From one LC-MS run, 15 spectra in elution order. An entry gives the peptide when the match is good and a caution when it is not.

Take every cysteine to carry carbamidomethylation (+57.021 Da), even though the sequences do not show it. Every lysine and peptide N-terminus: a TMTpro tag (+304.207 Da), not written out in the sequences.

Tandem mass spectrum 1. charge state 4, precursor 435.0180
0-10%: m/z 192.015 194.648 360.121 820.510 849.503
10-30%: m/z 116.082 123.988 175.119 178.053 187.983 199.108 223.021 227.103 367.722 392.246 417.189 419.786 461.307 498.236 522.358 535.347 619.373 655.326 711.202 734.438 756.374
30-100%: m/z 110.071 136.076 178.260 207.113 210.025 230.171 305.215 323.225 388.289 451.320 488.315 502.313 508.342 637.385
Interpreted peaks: immonium H at 110.071; intact tag at 305.215; y4^2+ at 367.722; y1 at 451.320; b3^2+ at 502.313; y2 at 508.342; y3-18 at 619.373; y3 at 637.385; y4 at 734.438
Suggested sequence: EKHPEGK
Chance of being right: 85%
Close rivals: other, probability 15%
Modified residues: only the fixed ones
Precursor mass error: +1.5 ppm

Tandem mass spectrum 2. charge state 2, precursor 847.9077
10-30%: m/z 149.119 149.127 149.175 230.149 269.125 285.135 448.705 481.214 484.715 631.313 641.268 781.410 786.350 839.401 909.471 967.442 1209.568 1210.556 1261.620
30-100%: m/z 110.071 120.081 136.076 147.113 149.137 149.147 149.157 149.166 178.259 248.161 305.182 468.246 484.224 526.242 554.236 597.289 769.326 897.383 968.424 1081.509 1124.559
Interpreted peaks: no ion series assigned
Suggested sequence: unknown

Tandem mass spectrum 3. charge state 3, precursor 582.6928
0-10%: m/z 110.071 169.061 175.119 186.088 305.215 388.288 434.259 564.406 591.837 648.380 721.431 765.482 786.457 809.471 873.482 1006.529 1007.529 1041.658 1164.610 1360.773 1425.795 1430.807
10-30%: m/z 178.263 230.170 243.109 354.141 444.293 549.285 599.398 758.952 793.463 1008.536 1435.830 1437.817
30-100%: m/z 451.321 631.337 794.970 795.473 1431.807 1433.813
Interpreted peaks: intact tag at 305.215; y1 at 451.321; b2 at 549.285; y2 at 564.406; b5^2+ at 591.837; y5^2+ at 599.398; b6^2+ at 648.380; y4 at 765.482
Suggested sequence: DEKSNLK
Chance of being right: 70%
Close rivals: other, probability 30%

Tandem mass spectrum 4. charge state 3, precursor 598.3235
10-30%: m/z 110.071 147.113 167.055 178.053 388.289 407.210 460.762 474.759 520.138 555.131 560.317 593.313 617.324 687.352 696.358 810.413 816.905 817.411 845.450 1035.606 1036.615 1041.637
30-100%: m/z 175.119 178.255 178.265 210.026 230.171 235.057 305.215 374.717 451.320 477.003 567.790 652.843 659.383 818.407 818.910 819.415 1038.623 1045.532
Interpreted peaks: no ion series assigned
Suggested sequence: no confident match

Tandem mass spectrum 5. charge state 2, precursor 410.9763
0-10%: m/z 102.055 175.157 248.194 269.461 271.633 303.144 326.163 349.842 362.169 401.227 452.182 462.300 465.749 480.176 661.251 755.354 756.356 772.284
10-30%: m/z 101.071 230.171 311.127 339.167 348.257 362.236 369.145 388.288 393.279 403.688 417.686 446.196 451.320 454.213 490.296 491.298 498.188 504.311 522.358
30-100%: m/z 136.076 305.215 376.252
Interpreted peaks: no ion series assigned
Suggested sequence: not identified

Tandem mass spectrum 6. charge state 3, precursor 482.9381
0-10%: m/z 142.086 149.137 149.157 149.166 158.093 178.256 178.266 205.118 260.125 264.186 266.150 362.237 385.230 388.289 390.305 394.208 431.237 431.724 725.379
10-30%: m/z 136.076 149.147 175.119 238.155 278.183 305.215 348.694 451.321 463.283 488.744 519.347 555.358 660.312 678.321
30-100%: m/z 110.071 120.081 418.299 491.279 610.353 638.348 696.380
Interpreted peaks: immonium F at 120.081; immonium Y at 136.076; y1-17 at 158.093; y1 at 175.119; intact tag at 305.215; b1 at 362.237; a2 at 463.283; b2 at 491.279; a3 at 610.353; b3 at 638.348
Suggested sequence: GEFILGYTSR
Chance of being right: 40%
Close rivals: GEIFNRNHR, probability 5%; other, probability 55%
The fragments do not clearly separate these candidates.

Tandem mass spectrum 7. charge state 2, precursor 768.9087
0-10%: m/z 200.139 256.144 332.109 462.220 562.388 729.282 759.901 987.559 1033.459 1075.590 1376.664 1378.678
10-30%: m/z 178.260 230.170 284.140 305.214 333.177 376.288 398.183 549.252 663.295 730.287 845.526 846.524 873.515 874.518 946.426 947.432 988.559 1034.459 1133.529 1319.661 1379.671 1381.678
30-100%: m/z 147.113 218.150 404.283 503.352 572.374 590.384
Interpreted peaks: no ion series assigned
Suggested sequence: unidentified

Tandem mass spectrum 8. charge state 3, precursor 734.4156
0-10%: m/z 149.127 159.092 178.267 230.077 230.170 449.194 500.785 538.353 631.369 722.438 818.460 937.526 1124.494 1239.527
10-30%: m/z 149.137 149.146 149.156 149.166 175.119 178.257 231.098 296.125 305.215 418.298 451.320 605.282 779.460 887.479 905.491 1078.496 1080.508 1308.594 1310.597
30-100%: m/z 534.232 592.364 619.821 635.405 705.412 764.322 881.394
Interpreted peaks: no ion series assigned
Suggested sequence: no confident match

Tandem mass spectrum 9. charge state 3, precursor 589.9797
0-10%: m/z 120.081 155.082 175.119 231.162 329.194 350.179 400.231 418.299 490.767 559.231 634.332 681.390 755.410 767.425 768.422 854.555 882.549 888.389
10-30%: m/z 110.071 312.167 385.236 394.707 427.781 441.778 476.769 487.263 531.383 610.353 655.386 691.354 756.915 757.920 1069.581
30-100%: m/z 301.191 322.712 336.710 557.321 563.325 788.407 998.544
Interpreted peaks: no ion series assigned
Suggested sequence: unidentified

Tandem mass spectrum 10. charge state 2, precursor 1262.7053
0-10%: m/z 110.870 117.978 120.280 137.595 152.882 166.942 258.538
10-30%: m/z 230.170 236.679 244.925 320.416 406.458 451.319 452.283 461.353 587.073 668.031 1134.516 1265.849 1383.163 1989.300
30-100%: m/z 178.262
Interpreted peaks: no ion series assigned
Suggested sequence: unknown

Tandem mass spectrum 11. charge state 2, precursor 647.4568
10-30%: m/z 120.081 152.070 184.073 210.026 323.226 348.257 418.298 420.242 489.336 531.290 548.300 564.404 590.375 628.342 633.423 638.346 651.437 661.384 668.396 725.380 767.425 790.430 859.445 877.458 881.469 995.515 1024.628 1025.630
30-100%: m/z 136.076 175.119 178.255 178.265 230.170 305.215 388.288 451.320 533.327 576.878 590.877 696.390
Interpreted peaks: no ion series assigned
Suggested sequence: unknown

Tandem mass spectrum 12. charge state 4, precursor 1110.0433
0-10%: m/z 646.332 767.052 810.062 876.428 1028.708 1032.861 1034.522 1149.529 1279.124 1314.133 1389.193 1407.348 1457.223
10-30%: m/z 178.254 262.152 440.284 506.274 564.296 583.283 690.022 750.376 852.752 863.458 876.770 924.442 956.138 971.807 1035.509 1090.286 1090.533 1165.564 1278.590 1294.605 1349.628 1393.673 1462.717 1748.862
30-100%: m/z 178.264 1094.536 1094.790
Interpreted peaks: no ion series assigned
Suggested sequence: unidentified

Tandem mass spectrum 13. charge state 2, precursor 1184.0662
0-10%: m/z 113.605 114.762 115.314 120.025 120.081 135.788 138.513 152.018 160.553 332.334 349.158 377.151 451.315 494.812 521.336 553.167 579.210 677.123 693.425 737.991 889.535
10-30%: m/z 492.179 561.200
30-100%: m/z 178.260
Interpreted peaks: no ion series assigned
Suggested sequence: no peptide assigned

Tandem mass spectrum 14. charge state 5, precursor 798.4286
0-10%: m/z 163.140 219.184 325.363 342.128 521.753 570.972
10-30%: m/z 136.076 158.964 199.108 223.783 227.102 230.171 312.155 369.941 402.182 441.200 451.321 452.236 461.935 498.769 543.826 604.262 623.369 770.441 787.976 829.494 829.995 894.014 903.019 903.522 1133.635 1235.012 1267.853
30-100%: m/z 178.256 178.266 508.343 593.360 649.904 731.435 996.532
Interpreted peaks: no ion series assigned
Suggested sequence: no peptide assigned

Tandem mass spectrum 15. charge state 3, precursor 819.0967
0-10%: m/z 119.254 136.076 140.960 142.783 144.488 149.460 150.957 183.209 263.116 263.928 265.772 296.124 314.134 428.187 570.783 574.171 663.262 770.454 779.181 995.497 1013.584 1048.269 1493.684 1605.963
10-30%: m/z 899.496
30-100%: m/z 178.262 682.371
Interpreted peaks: immonium Y at 136.076; int. PDT-18 at 296.124; int. PDT at 314.134; int. PDTYAD at 663.262; b3 at 682.371; y7 at 770.454; y8 at 899.496; b6 at 995.497
Suggested sequence: DYVPDTYADVIEALSNPIR
Chance of being right: 60%
Close rivals: other, probability 40%

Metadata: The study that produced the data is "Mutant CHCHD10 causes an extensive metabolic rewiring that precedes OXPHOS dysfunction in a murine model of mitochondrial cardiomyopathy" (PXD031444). Sample source (organism): Mus musculus. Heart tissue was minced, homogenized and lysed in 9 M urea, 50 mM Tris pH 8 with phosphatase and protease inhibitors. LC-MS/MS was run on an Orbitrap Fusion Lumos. The proteins were cleaved with trypsin. MS/MS on Orbitrap Fusion Lumos, fragmentation by HCD.